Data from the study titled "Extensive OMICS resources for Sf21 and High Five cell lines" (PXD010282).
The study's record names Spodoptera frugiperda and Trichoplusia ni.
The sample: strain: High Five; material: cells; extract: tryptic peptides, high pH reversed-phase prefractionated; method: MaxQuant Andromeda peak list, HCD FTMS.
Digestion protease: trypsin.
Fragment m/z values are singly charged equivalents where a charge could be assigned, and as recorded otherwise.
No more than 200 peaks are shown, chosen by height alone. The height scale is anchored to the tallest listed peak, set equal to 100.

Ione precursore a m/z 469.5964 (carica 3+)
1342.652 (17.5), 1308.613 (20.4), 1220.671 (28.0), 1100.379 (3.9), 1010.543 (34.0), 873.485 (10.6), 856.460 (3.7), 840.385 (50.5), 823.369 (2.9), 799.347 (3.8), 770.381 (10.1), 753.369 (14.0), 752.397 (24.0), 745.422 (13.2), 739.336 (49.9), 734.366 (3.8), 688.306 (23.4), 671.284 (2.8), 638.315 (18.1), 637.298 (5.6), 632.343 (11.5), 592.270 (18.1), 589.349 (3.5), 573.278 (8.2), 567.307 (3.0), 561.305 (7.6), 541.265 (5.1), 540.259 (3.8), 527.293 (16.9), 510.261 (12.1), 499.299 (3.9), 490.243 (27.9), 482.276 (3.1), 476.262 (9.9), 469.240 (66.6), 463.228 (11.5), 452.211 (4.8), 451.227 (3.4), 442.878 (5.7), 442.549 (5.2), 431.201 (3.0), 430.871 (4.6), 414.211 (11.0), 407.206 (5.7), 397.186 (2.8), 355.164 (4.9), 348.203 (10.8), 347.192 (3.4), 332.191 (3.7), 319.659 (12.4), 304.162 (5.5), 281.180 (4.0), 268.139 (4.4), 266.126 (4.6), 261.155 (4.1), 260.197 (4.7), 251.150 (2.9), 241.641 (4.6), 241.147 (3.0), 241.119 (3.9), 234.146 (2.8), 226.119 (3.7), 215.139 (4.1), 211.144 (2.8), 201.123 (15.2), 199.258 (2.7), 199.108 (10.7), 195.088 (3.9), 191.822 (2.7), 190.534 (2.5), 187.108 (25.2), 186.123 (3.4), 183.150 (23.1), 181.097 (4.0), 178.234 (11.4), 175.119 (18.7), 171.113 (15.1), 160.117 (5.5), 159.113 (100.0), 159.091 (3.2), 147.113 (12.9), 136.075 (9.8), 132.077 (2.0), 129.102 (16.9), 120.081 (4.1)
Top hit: SVPLHQIATQANK - 99%
Modifications: none; Molecular formula: C61H103N19O19; Calculated mass: 1405.7678 Da; Precursor error: -0.3 ppm; Intensity explained: 31%; Bond coverage: 9 of 12; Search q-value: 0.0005; From protein: Uncharacterized protein LOC113496502 (LOC113496502, A0A7E5VT69); Residues: 1373-1385; Measured neutral mass: 1405.767 Da; Stretches of unproven order: S1-V2, P3-L4, T9-Q10
Matched peaks: y(1)-H2O 129.10 | y(1) 147.11 | a(2) 159.11 | a(2) M+1 160.12 | b(2) 187.11 | y(2) 261.16 | y(3) 332.19 | internal PLH 348.20 | internal PLHQ 476.26 | y(5) 561.31 | internal PLHQI 589.35 | y(6) 632.34 | y(7) 745.42 | y(8)-NH3 856.46 | y(8) 873.49 | y(9) 1010.54 | y(11) 1220.67